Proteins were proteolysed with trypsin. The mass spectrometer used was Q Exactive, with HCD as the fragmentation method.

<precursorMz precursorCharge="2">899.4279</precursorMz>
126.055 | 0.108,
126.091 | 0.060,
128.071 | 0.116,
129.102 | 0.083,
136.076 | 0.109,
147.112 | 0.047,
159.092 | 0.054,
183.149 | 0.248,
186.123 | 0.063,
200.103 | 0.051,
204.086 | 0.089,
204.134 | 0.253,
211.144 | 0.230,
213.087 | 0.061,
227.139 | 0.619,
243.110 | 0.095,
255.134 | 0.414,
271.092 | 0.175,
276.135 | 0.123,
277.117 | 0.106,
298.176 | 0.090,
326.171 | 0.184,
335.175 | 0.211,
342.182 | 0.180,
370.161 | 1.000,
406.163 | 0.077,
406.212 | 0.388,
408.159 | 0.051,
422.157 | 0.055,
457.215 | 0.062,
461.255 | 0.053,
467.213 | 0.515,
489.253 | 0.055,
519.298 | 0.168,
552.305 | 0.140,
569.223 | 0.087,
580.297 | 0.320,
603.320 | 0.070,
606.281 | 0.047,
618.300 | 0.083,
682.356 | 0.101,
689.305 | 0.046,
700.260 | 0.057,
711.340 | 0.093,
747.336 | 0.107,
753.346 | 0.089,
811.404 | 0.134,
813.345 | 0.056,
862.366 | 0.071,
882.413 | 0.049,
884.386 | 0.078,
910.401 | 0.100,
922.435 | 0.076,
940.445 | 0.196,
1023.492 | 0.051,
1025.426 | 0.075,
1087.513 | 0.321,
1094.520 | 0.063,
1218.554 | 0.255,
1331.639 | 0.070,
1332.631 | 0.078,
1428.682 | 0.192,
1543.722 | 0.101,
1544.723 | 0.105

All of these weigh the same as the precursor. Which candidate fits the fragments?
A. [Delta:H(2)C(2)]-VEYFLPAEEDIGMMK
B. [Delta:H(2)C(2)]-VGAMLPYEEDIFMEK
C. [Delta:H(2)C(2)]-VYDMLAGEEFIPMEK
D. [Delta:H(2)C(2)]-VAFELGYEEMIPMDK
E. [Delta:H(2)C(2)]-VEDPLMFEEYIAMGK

E
Compare the matched b and y ions: 5 for A, 3 for B, 2 for C, 3 for D and 19 for E.

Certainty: very likely, 90%
Fragment assignments:
370.161,b(3)
227.139,a(2)
467.213,b(4)
255.134,b(2)
406.212,y(4)
1087.513,y(9)
580.297,b(5)
1218.554,y(10)
204.134,y(2)
183.149,PL-CO internal
211.144,PL internal
335.175,y(3)
940.445,y(8)
1428.682,y(12)
326.171,DPL internal
342.182,PLM internal
519.298,y(5)
552.305,a(5)
811.404,y(7)
136.076,imm Y
747.336,PLMFEE internal
277.117,FE internal
1544.723,y(13) M+1
682.356,y(6)
1543.722,y(13)
711.340,b(6)
569.223,FEEY internal
618.300,PLMFE internal
129.102,y(1)-H2O
1332.631,y(11) M+1
406.163,FEE internal
922.435,y(8)-H2O
1331.639,y(11)
186.123,y(2)-H2O
457.215,DPLM internal
213.087,DP internal
126.091,b(1)
422.157,EEY internal
489.253,PLMF internal
408.159,MFE internal
147.112,y(1)